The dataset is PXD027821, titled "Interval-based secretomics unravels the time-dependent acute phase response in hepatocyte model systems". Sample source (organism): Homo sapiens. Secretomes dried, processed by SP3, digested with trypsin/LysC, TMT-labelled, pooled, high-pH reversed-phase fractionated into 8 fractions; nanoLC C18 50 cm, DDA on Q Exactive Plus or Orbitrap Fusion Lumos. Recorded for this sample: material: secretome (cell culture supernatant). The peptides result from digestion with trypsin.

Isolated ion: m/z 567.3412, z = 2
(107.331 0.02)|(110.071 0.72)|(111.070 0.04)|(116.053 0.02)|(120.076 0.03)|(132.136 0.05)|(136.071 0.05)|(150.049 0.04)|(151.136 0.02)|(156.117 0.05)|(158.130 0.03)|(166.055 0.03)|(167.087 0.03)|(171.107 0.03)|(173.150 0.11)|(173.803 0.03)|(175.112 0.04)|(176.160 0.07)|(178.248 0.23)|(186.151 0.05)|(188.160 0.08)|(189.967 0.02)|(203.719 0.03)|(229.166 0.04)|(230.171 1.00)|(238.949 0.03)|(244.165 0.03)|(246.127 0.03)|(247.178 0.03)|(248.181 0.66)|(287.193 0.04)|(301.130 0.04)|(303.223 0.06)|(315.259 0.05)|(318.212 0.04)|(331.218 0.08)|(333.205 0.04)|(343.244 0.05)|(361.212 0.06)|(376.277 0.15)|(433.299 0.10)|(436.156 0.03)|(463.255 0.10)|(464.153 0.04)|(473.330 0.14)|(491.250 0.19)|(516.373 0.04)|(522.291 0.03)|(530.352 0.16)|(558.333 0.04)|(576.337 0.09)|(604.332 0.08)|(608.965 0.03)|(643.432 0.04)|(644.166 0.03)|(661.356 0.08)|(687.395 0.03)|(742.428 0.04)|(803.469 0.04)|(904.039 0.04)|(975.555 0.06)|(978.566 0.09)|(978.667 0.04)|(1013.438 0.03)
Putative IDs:
1. [TMT6plex]-VMGSGPK[TMT6plex] 75%
Precursor neutral mass: 1132.668 Da
Marked peaks: intact tag = 230.171 | y3 = 530.352 | y1 = 376.277 | y2 = 473.330 | a4 = 576.337 | b4 = 604.332 | b5 = 661.356 | precursor-H2O²⁺ = 558.333